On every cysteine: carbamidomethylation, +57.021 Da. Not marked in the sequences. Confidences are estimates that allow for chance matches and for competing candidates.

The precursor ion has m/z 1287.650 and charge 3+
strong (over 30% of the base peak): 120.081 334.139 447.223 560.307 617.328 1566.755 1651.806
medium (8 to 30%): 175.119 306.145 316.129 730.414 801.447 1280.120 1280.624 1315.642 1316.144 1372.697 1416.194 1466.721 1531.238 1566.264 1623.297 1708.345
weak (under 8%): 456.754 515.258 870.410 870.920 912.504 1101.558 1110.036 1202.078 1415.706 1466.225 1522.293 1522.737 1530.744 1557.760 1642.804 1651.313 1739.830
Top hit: [+27.9949]-GTFLLGLAETSLAGVANHLLDCFIYEDQIRPQDR, about even
Neutral mass: 3859.928 Da
Matched peaks:
* 120.081 = immonium F
* 175.119 = y1
* 306.145 = a3
* 316.129 = b3-H2O
* 334.139 = b3
* 447.223 = b4
* 456.754 = y7²⁺
* 515.258 = y4
* 560.307 = b5
* 617.328 = b6
* 730.414 = b7
* 801.447 = b8
* 870.410 = y13²⁺
* 912.504 = y7
* 1202.078 = y19²⁺
* 1280.120 = y21²⁺
* 1280.624 = y21²⁺ 13C
* 1315.642 = y22²⁺
* 1316.144 = y22²⁺ 13C
* 1415.706 = y24²⁺
* 1466.225 = y25²⁺
* 1466.721 = y25²⁺ 13C
* 1530.744 = y26²⁺
* 1557.760 = y27-NH3²⁺
* 1566.264 = y27²⁺
* 1642.804 = y29-NH3²⁺
* 1651.313 = y29²⁺
* 1739.830 = y13

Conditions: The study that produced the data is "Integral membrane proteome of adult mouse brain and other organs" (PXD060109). The material is from Mus musculus. The sample: genotype: wild type; material: heart; extract: integral membrane fraction (carbonate-extracted); time: adult. The digest was prepared with trypsin.